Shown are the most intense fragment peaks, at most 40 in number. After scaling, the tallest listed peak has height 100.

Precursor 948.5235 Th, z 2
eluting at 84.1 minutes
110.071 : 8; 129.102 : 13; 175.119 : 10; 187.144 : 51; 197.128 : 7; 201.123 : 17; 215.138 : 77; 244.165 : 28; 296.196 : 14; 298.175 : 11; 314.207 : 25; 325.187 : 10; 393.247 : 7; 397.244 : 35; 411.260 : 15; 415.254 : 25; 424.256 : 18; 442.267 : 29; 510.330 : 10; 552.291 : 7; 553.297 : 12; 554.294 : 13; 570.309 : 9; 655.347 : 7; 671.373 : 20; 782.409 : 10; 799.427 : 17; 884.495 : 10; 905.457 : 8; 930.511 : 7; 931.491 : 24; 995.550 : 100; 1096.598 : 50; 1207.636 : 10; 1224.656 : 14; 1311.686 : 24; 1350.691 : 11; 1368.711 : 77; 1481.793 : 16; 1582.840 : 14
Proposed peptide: TLVTLGSQTPVQTQPTPK, confident
Elemental formula: C83H142N22O28; Precursor mass error: -2.1 ppm; Cleavages seen: 12 of 17; Precursor neutral mass: 1895.032 Da; Order not fixed by the main ion series: T1-L2, P10-V11, T13-Q14, P15-T16, P17-K18
What each peak is: 244.165: y2; 442.267: y4; 671.373: y6; 799.427: y7; 995.550: y9; 1096.598: y10; 1224.656: y11; 1311.686: y12; 1368.711: y13; 1481.793: y14; 1582.840: y15; 215.138: b2; 314.207: b3; 415.254: b4; 129.102: y1-18; 424.256: y4-18; 553.297: y5-17; 782.409: y7-17; 1207.636: y11-17; 1350.691: y13-18; 197.128: b2-18; 296.196: b3-18; 397.244: b4-18; 510.330: b5-18; 187.144: a2; 201.123: VT internal; 298.175: TPV internal; 325.187: PVQ internal; 554.294: PVQTQ internal

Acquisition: Organism of origin: Mus musculus. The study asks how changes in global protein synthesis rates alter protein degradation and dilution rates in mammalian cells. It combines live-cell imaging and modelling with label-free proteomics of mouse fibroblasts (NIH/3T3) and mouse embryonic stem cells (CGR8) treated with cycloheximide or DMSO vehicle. The digesting enzyme was trypsin. For these measurements the instrument was Orbitrap Exploris 480 and fragmentation was done by HCD.